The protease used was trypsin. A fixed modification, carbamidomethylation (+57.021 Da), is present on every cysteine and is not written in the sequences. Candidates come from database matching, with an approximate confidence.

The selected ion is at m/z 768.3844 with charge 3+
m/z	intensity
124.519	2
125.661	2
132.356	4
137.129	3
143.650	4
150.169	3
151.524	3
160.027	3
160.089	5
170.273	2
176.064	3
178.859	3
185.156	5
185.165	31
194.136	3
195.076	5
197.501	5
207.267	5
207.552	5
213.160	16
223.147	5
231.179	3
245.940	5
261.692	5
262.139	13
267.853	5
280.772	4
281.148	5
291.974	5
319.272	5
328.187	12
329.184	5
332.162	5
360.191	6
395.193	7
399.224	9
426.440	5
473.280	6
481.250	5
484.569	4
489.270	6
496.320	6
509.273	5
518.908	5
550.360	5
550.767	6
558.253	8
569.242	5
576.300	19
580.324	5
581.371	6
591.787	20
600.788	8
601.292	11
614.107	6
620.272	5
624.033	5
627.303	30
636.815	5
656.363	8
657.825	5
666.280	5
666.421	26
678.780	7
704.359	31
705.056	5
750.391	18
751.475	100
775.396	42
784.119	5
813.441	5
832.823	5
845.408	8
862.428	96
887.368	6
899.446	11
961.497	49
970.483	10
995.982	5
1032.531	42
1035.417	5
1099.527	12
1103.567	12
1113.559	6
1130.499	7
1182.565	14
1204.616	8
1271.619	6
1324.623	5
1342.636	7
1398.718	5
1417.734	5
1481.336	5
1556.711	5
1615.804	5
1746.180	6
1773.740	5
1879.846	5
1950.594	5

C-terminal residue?
K = lysine.

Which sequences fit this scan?
LVDAGSINEAETAAVSAQSNLDK
Est. probability: 0.99

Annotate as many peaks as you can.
{"y8": 862.428, "y9": 961.497, "y10": 1032.531, "y7": 775.396, "a2": 185.165, "y6": 704.359, "y5": 576.300, "b2": 213.160, "b12-18": 1182.565, "y2": 262.139, "y11": 1103.567, "b3": 328.187, "b11": 1099.527, "b9": 899.446, "b10": 970.483, "b4": 399.224, "y8-17": 845.408, "y12": 1204.616, "b7": 656.363, "b14": 1342.636, "b13": 1271.619, "y4": 489.270, "y9^2+": 481.250, "int. AGSI": 329.184, "b14-18": 1324.623}